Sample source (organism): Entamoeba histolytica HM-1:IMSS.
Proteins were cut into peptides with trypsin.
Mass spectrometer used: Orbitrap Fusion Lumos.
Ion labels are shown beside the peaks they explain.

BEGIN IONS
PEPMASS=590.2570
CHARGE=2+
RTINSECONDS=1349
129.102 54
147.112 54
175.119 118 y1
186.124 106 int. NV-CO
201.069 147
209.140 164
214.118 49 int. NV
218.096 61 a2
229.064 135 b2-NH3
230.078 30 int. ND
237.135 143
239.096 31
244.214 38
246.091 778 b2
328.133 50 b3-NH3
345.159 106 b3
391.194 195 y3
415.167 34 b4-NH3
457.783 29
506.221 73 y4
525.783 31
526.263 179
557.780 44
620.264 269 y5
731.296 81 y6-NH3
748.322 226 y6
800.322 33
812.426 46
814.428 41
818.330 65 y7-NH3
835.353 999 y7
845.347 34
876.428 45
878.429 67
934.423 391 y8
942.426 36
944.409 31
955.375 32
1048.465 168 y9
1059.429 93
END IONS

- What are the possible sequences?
  MNVSQNDSER (prob. 99%)

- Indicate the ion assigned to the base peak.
  m/z 835.353 is y7: the last 7 residues (SQNDSER), charge 1+.